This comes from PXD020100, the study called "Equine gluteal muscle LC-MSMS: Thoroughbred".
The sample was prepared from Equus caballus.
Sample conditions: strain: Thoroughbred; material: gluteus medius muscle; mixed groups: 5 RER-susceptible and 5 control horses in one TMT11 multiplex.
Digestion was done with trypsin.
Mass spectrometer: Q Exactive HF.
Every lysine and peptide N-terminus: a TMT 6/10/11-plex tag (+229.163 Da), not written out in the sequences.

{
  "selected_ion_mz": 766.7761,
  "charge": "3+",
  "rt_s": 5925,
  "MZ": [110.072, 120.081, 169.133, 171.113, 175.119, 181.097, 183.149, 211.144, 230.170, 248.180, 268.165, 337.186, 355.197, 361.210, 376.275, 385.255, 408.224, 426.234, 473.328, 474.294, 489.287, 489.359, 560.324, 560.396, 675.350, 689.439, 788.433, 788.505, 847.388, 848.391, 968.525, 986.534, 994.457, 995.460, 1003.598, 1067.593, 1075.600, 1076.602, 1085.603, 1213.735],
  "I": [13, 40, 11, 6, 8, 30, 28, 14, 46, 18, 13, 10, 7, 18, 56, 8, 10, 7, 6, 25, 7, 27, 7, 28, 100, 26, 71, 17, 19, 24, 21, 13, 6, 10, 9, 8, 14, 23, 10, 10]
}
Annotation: 171.113 int LG, 183.149 int LP-CO, 211.144 int LP, 230.170 cleaved tag, 268.165 int PLG, 355.197 int PLGS, 376.275 y1, 426.234 int PLGSA, 489.287 b3, 489.359 y2, 560.324 b4, 560.396 y3, 675.350 b5, 689.439 y4, 788.433 b6, 788.505 y5, 968.525 b8-H2O, 986.534 b8, 1003.598 y8, 1067.593 b9-H2O, 1085.603 b9, 1213.735 y10
Putative IDs:
#1 TASADLPTVPLGSAVEAIK, probability 0.99
Modifications: only the fixed ones
Chemical formula: C97[13C]8H178N22[15N]2O32
Theoretical neutral mass: 2297.3248 Da
Intensity explained: 64%
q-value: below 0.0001
Residues the ladder does not order: T1-S3, P7-T8, P10-L11, G12-A14